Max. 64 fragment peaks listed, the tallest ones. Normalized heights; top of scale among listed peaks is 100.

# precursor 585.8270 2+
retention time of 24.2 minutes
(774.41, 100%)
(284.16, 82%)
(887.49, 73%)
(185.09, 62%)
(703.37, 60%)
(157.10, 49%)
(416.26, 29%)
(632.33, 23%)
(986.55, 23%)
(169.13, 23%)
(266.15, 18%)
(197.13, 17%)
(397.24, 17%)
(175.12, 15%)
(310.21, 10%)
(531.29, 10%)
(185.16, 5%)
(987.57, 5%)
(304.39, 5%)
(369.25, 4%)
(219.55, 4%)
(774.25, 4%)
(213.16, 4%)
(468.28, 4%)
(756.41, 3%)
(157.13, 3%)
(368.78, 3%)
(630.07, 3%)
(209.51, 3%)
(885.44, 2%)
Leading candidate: SPVLAATDVAAR, high
Modified residues: none; Chemical formula: C50H87N15O17; Monoisotopic mass: 1169.6404 Da; Explained intensity: 91%; Bond coverage: 8 of 11; Source protein: Helicase C-terminal domain-containing protein (PCOR1329_LOCUS68117, A0ABN9WNQ3); Protein positions: 11-22; Neutral mass: 1169.639 Da; Stretches of unproven order: S1-P2, V9-A11
Fragment assignments: [(774.41, "y8"), (284.16, "b3"), (887.49, "y9"), (185.09, "b2"), (703.37, "y7"), (157.10, "a2"), (416.26, "y4"), (632.33, "y6"), (169.13, "internal-PV-CO"), (266.15, "b3-H2O"), (197.13, "internal-PV"), (397.24, "b4"), (175.12, "y1"), (310.21, "internal-PVL"), (531.29, "y5"), (185.16, "internal-VL-CO"), (369.25, "a4"), (213.16, "internal-VL"), (468.28, "b5")]

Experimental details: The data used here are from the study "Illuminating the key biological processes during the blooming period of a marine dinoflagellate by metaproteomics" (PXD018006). Species sampled: Prorocentrum donghaiense. Sample details: material: cells (field phytoplankton); setting: coastal sea, dinoflagellate bloom area; extract: tryptic peptides, high-pH reversed-phase fraction. Cleaved with trypsin. The instrument in this experiment was Q Exactive HF; ions were fragmented by HCD.